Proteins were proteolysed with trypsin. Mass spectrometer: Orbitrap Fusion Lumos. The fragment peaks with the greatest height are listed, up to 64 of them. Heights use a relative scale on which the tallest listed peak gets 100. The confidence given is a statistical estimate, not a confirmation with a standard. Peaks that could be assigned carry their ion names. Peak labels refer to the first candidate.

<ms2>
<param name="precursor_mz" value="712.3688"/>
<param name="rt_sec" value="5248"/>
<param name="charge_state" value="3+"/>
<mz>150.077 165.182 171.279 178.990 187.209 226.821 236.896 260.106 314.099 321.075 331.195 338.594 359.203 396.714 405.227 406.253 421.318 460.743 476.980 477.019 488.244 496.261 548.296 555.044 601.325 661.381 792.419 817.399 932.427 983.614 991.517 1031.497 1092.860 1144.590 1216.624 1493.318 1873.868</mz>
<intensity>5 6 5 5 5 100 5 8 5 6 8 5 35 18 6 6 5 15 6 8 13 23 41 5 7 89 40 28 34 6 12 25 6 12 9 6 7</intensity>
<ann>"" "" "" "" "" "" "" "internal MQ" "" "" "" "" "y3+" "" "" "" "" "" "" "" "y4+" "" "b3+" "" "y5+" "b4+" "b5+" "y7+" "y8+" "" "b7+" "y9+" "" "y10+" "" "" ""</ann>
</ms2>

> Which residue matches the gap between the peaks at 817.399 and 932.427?
The two peaks differ by 115.028; this matches aspartate (D), residue mass 115.027.

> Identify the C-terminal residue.
That is arginine (R).

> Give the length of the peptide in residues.
17 residues long.

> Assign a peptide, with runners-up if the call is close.
[TMTpro]-GADLMQALVDSELQ[Deamidated]PSR (99%)

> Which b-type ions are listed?
b3, b4, b5 and b7.

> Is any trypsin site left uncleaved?
Missed sites: 0.